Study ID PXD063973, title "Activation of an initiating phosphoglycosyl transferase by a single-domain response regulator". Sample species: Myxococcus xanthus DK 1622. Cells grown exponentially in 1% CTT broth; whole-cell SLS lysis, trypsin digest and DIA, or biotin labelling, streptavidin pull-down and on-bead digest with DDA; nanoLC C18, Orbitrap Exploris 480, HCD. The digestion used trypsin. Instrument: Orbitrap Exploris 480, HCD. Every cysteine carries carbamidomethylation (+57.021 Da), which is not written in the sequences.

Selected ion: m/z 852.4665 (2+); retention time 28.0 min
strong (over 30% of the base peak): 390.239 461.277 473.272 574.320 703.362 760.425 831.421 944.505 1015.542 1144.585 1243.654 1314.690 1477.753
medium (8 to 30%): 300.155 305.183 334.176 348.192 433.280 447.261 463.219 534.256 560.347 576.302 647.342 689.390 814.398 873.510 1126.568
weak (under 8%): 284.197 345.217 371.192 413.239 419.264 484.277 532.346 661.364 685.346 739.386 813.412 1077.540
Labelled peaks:
- y3 +ASK, 305.183
- y5 +PA, 473.272
- y6 +T, 574.320
- y7 +E, 703.362
- y8 +Q, 831.421
- y9 +L, 944.505
- y10 +A, 1015.542
- y11 +E, 1144.585
- y12 +V, 1243.654
- y13 +A, 1314.690
- y14 +Y, 1477.753
- y14++, 739.386
- b3 +IIY, 390.239
- b4 +A, 461.277
- b5 +V, 560.347
- b6 +E, 689.390
- b7 +A, 760.425
- b8 +L, 873.510
- y7-H2O, 685.346
- y8-H2O, 813.412
- y8-NH3, 814.398
- y11-H2O, 1126.568
- a4, 433.280
- a5, 532.346
- int AVE, 300.155
- int YAV, 334.176
- int IYA, 348.192
- int LQE, 371.192
- int VEAL, 413.239
- int IYAV, 447.261
- int YAVE, 463.219
Suggested sequence: IIYAVEALQETPAASK (0.99)
PTMs: none
Formula: C77H126N18O25
Calculated monoisotopic mass: 1702.9142 Da
Error: +2.5 ppm
Bonds covered: 11 of 15
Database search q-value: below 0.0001
Order not fixed by the main ion series: P12-A13, A14-K16